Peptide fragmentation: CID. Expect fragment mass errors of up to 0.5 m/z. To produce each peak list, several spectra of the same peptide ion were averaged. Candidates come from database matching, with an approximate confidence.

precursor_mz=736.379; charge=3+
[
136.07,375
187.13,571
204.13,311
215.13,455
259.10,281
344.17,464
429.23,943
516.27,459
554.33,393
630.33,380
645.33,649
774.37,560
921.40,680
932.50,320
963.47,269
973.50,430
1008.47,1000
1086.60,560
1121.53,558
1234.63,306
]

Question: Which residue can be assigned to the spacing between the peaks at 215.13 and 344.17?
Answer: The gap comes to 129.04. The residue that fits is glutamate (E), residue mass 129.04.

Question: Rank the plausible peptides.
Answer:
* TLEPLYQQLLSFEESPQGK	confident, 99%

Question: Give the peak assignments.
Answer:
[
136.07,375 Imm-Y
187.13,571 a2
204.13,311 y2
215.13,455 b2
259.10,281 y5^2+
344.17,464 b3
429.23,943 y4
516.27,459 y5
554.33,393 b5
630.33,380 unknown
645.33,649 y6
774.37,560 y7
921.40,680 y8
932.50,320 y16^2+
963.47,269 unknown
973.50,430 b8
1008.47,1000 y9
1086.60,560 b9
1121.53,558 y10
1234.63,306 y11
]

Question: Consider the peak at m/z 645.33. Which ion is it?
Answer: m/z 645.33: y6, the last 6 residues (ESPQGK), charge 1+.

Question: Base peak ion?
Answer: m/z 1008.47 is y9: the last 9 residues (SFEESPQGK), charge 1+.

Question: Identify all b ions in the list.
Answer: b2, b3, b5, b8 and b9.

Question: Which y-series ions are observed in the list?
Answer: y2, y4, y5, y6, y7, y8, y9, y10, y11 and y16.